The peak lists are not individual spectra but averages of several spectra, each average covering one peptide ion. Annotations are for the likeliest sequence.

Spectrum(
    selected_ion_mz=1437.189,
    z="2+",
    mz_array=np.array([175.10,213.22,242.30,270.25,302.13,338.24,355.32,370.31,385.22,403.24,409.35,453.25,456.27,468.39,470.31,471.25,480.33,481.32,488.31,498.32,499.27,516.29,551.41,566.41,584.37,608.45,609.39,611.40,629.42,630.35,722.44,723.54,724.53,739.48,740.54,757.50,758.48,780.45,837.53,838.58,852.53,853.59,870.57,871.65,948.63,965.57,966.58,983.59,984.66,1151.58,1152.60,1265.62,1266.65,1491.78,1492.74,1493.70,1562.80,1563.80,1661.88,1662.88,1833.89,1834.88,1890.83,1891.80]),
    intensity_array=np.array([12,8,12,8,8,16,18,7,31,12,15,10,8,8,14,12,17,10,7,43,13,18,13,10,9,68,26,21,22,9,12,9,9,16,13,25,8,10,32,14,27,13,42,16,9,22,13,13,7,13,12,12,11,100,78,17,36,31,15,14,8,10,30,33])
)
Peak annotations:
175.10	y1 +R
338.24	y2 +Y
409.35	y3 +A
480.33	y4 +A
551.41	y5 +A
608.45	y6 +G
780.45	y8 +GD
837.53	y9 +G
965.57	y10 +Q
1151.58	y11 +W
1265.62	y12 +N
1491.78	y14 +PE
1562.80	y15 +A
1661.88	y16 +V
1833.89	y18 +GD
1890.83	y19 +G
302.13	b3 +DGE
403.24	b4 +T
516.29	b5 +I
629.42	b6 +L
757.50	b7 +Q
870.57	b8 +L
983.59	b9 +I
385.22	b4-H2O
498.32	b5-H2O
611.40	b6-H2O
739.48	b7-H2O
852.53	b8-H2O
488.31	a5
499.27	b5-H2O isotope
609.39	y6 isotope
630.35	b6 isotope
758.48	b7 isotope
838.58	y9 isotope
871.65	b8 isotope
984.66	b9 isotope
1152.60	y11 isotope
1266.65	y12 isotope
1492.74	y14 isotope
1563.80	y15 isotope
1662.88	y16 isotope
1834.88	y18 isotope
1891.80	y19 isotope
Interpretation: DGETILQLIGGDVAPENWQGGDGAAAYR
Reliability: confident, 99%
Calculated mass: 2872.3628 Da; Intensity explained: 81%

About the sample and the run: Sample organism: Zea mays. For these spectra the fragmentation method was HCD. Fragment tolerance: 0.5 m/z.